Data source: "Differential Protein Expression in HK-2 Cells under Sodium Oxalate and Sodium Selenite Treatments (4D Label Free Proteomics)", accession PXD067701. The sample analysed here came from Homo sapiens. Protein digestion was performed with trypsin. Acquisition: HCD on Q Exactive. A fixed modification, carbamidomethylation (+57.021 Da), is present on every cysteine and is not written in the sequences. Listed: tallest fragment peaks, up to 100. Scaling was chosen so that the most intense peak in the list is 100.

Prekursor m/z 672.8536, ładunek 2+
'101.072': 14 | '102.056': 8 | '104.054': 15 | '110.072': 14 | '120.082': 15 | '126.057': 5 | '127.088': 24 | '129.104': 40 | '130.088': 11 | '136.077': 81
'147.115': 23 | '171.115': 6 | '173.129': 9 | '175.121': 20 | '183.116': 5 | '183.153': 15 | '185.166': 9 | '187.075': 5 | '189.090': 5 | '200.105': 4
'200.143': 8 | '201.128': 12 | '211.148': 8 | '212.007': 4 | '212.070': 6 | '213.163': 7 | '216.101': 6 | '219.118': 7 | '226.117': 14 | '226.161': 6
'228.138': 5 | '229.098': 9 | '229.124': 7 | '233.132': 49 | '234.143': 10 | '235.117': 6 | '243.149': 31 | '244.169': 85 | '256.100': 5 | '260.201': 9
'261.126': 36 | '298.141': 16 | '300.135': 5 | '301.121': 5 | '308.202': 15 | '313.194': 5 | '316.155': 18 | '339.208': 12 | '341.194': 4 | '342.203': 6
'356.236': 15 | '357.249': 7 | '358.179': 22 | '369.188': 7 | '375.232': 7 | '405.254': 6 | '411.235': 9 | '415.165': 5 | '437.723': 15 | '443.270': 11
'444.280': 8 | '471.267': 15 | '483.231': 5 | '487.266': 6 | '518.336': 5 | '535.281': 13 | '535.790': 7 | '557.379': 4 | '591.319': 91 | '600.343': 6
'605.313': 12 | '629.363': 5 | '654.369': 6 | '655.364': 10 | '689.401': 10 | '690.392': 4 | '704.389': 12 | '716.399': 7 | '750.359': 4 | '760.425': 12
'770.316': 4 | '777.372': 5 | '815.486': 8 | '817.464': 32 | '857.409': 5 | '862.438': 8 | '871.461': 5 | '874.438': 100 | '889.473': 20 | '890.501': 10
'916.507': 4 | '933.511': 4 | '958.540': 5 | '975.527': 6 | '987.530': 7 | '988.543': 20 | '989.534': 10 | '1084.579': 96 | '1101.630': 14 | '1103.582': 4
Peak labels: 175.121 (y1); 591.319 (y5); 874.438 (y8); 437.723 (y8++); 987.530 (y9); 1084.579 (y10); 261.126 (b2); 358.179 (b3); 471.267 (b4); 857.409 (y8-NH3); 233.132 (a2); 443.270 (a4); 308.202 (internal-PPI); 405.254 (internal-PPIP); 102.056 (immonium E); 136.077 (immonium Y)
Best hit: YPPIPGEESSLR
Assignment confidence: 0.99
Other contenders: none found
PTMs: none; Formula: C60H93N15O20; Precursor error: +15.2 ppm; Intensity explained: 39%; Bonds covered: 5 of 11; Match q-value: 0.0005; Protein: Small ribosomal subunit protein uS11m (MRPS11, P82912); Position in protein: 63-74; Cleavage: one end was not made by the enzyme; Residues whose order the peaks leave open: Y1-P2, P5-E7, E8-L11